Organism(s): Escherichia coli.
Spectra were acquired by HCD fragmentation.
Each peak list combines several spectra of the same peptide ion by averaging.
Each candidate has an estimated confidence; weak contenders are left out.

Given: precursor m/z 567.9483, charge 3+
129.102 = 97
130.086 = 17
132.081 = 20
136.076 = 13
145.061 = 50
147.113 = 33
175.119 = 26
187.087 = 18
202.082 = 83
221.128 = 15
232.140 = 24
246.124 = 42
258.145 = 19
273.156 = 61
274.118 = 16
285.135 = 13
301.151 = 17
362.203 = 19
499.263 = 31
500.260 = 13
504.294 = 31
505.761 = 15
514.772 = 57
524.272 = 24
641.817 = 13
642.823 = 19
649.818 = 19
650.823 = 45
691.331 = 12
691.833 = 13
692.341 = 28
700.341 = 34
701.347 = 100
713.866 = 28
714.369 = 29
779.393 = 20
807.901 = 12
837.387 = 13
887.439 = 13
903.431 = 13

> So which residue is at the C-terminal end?
K, that is, lysine.

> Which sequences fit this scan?
SGGVTF[+15.9949]AARPQDHSQK (prob. 0.99)

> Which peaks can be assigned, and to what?
y1+ +K (147.113), y3+ +SQ (362.203), y4+ +H (499.263), y11++ (650.823), y12++ +T (701.347), y14++ +GV (779.393), y15++ +G (807.901), b2+ +SG (145.061), b3+ +G (202.082), b4+ +V (301.151), y1-H2O+ (129.102), y1-NH3+ (130.086), y2-NH3+ (258.145), y11-H2O++ (641.817), y12-H2O++ (692.341), a4+ (273.156), y4+ M+1 (500.260)